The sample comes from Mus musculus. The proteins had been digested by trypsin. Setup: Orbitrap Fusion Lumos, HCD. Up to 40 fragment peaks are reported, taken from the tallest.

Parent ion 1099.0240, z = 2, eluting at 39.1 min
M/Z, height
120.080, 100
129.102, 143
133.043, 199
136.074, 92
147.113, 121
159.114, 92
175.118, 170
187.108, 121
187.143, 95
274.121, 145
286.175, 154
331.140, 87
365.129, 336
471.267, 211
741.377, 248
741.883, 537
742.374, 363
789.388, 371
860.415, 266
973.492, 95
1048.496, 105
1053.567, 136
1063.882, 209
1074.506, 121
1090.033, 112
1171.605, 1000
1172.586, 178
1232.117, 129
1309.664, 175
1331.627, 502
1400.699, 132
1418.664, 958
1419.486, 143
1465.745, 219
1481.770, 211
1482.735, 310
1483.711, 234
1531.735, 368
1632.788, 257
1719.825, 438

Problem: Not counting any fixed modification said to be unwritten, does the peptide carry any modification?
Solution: Yes. To report: carbamidomethylation on C3 and carbamidomethylation on C9.

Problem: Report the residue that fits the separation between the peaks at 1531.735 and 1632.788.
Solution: Difference 101.053, in line with threonine (T) (residue mass 101.048).

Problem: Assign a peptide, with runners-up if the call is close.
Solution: FGC(cam)ISTLSC(cam)PTLAGSSSPAQR
Est. probability: 99%
Next best: nothing close

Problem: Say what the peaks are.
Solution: 120.080 (immonium F) | 133.043 (immonium C(cam)) | 175.118 (y1) | 274.121 (int. C(cam)I) | 286.175 (int. TLA) | 331.140 (int. GC(cam)I) | 365.129 (b3) | 471.267 (y4) | 789.388 (y8) | 860.415 (y9) | 973.492 (y10) | 1090.033 (prec-H2O(2+)) | 1171.605 (y12) | 1331.627 (y13) | 1418.664 (y14) | 1531.735 (y15) | 1632.788 (y16) | 1719.825 (y17)

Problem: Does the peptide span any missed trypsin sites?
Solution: No missed cleavages.